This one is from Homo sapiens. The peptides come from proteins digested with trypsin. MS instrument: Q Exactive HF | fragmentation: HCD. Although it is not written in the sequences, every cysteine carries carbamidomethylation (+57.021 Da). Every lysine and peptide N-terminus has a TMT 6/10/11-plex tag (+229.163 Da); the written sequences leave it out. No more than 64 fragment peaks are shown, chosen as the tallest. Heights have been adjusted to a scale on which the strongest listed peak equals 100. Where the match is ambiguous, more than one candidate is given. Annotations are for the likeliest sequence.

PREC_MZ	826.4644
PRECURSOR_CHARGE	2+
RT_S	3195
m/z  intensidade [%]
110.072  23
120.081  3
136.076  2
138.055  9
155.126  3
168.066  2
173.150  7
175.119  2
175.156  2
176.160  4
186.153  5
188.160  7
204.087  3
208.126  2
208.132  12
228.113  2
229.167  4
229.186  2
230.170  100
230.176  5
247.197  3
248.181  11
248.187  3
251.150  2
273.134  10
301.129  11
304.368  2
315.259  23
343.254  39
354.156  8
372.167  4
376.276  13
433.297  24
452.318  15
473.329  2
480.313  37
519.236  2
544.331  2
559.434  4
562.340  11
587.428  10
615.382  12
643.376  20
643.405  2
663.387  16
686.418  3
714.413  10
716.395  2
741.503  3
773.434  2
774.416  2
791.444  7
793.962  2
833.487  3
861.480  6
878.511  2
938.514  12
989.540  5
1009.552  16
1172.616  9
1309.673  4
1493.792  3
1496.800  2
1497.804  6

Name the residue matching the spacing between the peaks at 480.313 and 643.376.
It works out to 163.063, which fits tyrosine (Y) (residue mass 163.063).

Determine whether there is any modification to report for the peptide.
No reportable modification.

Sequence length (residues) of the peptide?
10 residues.

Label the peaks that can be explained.
376.276 y1 +K; 433.297 y2 +G; 562.340 y3 +E; 663.387 y4 +T; 791.444 y5 +Q; 938.514 y6 +F; 1009.552 y7 +A; 1172.616 y8 +Y; 1309.673 y9 +H; 343.254 b1 +L; 480.313 b2 +H; 643.376 b3 +Y; 714.413 b4 +A; 861.480 b5 +F; 989.540 b6 +Q; 544.331 y3-H2O; 773.434 y5-H2O; 774.416 y5-NH3; 315.259 a1; 452.318 a2; 615.382 a3; 686.418 a4; 833.487 a5; 273.134 internal-HY-CO; 301.129 internal-HY; 372.167 internal-HYA; 519.236 internal-HYAF; 110.072 imm(H); 120.081 imm(F); 136.076 imm(Y); 230.170 whole tag

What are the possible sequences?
{"LHYAFQTEGK": 0.99}